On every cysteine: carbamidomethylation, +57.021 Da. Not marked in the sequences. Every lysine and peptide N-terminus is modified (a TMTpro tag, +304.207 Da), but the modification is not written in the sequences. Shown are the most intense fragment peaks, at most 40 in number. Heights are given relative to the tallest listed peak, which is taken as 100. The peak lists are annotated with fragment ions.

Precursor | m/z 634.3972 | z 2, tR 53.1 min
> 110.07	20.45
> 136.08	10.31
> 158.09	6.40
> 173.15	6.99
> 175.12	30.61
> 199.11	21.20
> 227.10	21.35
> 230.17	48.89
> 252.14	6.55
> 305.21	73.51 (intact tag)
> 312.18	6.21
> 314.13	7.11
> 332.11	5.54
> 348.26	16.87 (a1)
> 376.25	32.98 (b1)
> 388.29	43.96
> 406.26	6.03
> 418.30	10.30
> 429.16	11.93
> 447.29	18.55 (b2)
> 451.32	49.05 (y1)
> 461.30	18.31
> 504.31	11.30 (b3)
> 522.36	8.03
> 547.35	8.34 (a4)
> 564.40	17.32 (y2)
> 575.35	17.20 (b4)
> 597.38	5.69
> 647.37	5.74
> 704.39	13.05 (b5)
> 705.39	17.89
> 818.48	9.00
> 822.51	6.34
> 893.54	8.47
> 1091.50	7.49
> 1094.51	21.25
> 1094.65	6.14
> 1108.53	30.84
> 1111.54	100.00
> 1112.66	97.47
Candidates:
1. AAGAELK, confident, 99%
PTMs: only the fixed ones | Calculated mass: 1266.7793 Da | Intensity explained: 30% | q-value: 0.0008 | Source protein: 182 kDa tankyrase-1-binding protein (Tnks1bp1, P58871) | Position in protein: 703-709 | Organism: Mus musculus | Precursor neutral mass: 1266.780 Da | Order not shown by the fragments: none

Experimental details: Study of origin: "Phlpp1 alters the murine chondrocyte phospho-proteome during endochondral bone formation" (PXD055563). In terms of species, the sample is from Mus musculus. Recorded for this sample: material: chondrocytes; extract: total protein (unenriched); fraction: 04. Proteins were digested with trypsin. Spectra from Orbitrap Fusion Lumos.